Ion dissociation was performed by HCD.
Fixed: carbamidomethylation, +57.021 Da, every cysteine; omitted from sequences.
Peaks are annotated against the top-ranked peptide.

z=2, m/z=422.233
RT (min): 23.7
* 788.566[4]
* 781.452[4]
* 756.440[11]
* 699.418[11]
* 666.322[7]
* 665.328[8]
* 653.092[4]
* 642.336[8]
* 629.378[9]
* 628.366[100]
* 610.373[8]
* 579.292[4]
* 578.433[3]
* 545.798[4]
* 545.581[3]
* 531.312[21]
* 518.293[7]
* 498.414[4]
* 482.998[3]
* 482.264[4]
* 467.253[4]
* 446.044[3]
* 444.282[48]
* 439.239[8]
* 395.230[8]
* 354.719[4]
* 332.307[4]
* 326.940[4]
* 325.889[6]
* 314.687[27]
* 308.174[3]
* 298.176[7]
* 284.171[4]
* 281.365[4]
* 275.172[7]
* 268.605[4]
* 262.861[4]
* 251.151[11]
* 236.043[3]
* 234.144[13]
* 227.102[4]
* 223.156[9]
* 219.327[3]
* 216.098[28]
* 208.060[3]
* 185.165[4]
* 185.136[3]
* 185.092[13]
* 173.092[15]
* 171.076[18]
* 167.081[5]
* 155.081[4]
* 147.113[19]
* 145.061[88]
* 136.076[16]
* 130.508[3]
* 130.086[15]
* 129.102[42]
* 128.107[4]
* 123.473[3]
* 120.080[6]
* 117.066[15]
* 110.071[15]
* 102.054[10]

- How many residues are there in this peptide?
  9 residues.

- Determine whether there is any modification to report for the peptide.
  No, none to report.

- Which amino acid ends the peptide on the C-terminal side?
  Lysine, written K.

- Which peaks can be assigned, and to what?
  y1+ +K = 147.11, y2+ +S = 234.14, y4+ +PL = 444.28, y5+ +S = 531.31, y6+ +P = 628.37, y6++ = 314.69, b2+ +SG = 145.06, b3+ +A = 216.10, y1-H2O+ = 129.10, y1-NH3+ = 130.09, a2+ = 117.07, PS-H2O internal = 167.08, PS internal = 185.09, SPL internal = 298.18, PSPL internal = 395.23, PSPLS internal = 482.26

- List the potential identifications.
  SGAPSPLSK (prob. 99%)

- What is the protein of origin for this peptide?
  Clathrin coat assembly protein AP180 (SNAP91, O60641), residues 296 to 304.

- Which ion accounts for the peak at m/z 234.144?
  m/z 234.144 is y2+: the last 2 residues (SK), charge 1+.